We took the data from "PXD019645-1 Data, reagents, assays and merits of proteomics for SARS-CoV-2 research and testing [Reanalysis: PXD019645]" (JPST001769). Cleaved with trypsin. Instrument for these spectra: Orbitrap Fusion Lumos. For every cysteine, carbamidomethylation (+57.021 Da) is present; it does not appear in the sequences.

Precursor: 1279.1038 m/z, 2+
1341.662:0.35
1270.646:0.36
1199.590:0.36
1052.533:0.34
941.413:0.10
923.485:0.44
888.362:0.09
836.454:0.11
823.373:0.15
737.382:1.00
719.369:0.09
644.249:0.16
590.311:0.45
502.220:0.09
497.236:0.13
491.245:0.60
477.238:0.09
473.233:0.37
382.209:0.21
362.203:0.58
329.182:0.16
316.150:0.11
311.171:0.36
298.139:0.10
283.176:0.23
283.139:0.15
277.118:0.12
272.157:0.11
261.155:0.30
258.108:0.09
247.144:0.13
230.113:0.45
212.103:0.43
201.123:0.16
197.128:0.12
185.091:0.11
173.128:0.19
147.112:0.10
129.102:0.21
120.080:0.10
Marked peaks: 737.38 is y6 | 491.25 is y4 | 362.20 is y3 | 590.31 is y5 | 230.11 is b3 | 923.49 is y8 | 212.10 is b3-H2O | 473.23 is y4-H2O | 1199.59 is y10 | 311.17 is b4-H2O | 1270.65 is y11 | 1341.66 is y12 | 1052.53 is y9 | 261.16 is y2 | 382.21 is b5-H2O | 129.10 is y1-H2O | 173.13 is internal TV-CO | 201.12 is internal TV | 329.18 is b4 | 497.24 is b6-H2O | 247.14 is internal VF | 277.12 is internal FE | 316.15 is internal DSL | 836.45 is y7 | 120.08 is imm. F | 147.11 is y1 | 298.14 is internal DSL-H2O | 941.41 is b10-H2O | 719.37 is y6-H2O | 258.11 is internal EQ
Ranked matches:
  GATVADSLDEQEAAFESVFVETNK, probability 0.99
Elemental formula: C110H169N27O43; Calculated monoisotopic mass: 2556.1868 Da; Mass error: +2.5 ppm; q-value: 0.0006; Neutral mass: 2556.193 Da; Order taken from the database: G1-T3, A5-E12